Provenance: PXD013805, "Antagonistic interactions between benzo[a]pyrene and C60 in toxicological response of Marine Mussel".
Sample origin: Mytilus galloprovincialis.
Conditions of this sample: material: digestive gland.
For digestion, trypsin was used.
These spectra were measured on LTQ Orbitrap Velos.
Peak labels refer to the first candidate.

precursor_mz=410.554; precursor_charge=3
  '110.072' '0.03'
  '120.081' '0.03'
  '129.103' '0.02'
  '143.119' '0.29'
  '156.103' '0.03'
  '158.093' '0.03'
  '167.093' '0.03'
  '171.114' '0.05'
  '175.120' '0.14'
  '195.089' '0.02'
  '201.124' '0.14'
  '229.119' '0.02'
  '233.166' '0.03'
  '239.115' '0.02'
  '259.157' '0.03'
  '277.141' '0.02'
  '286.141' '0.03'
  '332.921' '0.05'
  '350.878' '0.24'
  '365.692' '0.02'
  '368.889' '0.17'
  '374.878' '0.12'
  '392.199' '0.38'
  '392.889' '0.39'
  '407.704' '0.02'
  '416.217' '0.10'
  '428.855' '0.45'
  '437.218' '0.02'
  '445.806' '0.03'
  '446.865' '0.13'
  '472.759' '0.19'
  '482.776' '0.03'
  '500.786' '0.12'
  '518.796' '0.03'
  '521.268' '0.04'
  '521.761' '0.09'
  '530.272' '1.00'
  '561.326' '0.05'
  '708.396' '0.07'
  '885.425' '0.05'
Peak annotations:
y1	175.12
y3	437.22
y5^2+	365.69
y6^2+	416.22
y7^2+	472.76
y8^2+	530.27
b2	171.11
b3	286.14
y1-17	158.09
y6-17^2+	407.70
y8-18^2+	521.27
y8-17^2+	521.76
a2	143.12
internal ID-28	201.12
internal ID	229.12
internal TH	239.12
imm. H	110.07
imm. F	120.08
Candidate peptides:
1) GIDITHRFDR - 99%
PTMs: none
Molecular formula: C53H84N18O16
Explained intensity: 47%
Backbone bonds with an ion: 6 of 9
Source protein: Large subunit ribosomal protein L18e (MGAL_10B006662, A0A8B6FZD9)
Residues: 2-11
Species: Mytilus galloprovincialis
Measured neutral mass: 1228.640 Da
Residues the ladder does not order: G1-I2, H6-R7, F8-D9